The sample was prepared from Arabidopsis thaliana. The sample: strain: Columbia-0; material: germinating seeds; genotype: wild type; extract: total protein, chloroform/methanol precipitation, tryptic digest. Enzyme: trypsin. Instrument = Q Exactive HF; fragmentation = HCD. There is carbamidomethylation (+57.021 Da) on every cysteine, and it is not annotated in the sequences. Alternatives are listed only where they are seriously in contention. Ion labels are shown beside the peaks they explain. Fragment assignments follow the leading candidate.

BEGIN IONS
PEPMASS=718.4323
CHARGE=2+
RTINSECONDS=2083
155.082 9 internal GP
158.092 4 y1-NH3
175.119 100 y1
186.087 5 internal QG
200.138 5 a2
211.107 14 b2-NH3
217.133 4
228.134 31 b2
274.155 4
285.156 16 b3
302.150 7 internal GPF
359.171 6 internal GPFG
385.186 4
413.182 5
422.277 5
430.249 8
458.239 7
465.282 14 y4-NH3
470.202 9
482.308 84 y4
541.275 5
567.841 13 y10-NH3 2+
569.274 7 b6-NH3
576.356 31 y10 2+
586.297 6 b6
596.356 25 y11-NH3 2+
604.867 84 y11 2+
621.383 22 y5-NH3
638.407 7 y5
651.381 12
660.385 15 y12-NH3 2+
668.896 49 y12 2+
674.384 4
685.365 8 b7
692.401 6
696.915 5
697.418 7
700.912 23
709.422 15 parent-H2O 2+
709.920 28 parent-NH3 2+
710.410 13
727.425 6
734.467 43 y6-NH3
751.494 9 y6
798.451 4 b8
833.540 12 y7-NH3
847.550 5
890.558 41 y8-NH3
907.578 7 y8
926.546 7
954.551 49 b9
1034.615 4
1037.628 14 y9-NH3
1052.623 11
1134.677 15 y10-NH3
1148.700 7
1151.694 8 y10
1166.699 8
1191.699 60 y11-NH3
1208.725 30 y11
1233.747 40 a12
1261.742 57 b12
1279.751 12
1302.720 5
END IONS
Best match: VQGPFGVIRPPLR (prob. 99%)
Modifications: none
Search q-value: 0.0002
Precursor neutral mass: 1434.850 Da
Order not shown by the fragments: P4-F5, P10-L12